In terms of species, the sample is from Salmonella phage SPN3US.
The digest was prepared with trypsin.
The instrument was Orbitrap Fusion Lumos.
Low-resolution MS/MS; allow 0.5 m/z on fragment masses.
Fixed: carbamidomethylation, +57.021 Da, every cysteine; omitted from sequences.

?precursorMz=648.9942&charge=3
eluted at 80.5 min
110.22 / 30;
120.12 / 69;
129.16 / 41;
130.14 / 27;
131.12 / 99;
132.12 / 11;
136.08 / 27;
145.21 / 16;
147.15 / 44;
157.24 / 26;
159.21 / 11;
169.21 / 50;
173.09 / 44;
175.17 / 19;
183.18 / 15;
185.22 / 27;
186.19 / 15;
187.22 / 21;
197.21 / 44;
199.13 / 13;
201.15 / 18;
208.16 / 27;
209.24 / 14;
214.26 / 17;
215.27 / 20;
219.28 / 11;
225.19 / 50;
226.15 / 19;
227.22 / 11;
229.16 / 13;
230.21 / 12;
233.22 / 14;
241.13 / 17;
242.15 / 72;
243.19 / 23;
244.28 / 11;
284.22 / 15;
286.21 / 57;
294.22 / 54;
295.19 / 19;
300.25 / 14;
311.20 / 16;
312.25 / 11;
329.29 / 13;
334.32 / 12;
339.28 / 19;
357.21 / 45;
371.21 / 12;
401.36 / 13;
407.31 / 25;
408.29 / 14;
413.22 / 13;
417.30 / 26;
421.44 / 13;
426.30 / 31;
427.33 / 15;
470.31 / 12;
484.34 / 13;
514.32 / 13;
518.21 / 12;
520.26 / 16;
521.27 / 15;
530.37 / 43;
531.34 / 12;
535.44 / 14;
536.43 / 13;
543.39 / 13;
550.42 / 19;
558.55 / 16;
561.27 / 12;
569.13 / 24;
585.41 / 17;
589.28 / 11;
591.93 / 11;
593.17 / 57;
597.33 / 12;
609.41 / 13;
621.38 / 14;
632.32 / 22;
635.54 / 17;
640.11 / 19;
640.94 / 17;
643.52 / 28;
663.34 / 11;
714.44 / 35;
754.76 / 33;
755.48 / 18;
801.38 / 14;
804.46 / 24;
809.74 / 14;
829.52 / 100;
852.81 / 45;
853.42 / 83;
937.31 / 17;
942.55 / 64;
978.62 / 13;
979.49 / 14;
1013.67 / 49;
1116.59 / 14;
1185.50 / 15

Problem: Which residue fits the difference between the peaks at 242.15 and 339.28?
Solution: Difference 97.13, in line with proline (P) (residue mass 97.05).

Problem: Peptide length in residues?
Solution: 16 residues in total.

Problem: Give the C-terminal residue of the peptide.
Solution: Lysine (K)

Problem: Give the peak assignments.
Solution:
242.15,b2
120.12,imm(F)
294.22,y2
225.19,b2-17
852.81,y14^2
147.15,y1
129.16,y1-18
754.76,y12^2
110.22,imm(H)
136.08,imm(Y)
407.31,y3
339.28,b3
640.11,y10^2
635.54,y5
214.26,a2
311.20,a3
520.26,y4
558.55,y9^2
484.34,b8^2
978.62,y8

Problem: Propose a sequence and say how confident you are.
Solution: LQPVNDYHDIDDILFK - 99%

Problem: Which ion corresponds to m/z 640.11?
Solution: Ion y10^2 is the peak at m/z 640.11: the last 10 residues (YHDIDDILFK), charge 2+.

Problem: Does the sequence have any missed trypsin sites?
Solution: There are none.

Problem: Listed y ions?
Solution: y1, y2, y3, y4, y5, y8, y9, y10, y12 and y14.